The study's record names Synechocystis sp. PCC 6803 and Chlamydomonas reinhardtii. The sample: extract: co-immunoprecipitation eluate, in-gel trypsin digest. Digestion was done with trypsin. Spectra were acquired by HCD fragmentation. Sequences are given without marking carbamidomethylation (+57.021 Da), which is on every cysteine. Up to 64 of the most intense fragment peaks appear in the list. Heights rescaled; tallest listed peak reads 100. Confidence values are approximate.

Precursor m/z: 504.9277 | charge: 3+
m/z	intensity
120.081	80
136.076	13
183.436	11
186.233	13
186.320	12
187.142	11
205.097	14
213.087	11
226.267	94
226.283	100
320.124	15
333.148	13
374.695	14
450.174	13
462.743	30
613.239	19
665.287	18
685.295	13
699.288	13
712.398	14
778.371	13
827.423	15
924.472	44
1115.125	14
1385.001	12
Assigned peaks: 120.08 (F immonium), 205.10 (b2), 320.12 (b3), 462.74 (y8^2), 665.29 (internal PDDSIH), 712.40 (y6), 827.42 (y7), 924.47 (y8)
Matches:
1) FGDVGLPDDSIHIK | 0.90
PTMs: none | Elemental formula: C68H105N17O22 | Monoisotopic mass: 1511.7620 Da | Explained intensity: 37% | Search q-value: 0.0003 | Protein: glutamate synthase (NADH) (CHLRE_13g592200v5, A0A2K3D151) | Protein positions: 1405-1418 | Organism: Chlamydomonas reinhardtii | Observed mass: 1511.761 Da | Order not shown by the fragments: F1-G2, V4-L6, D9-K14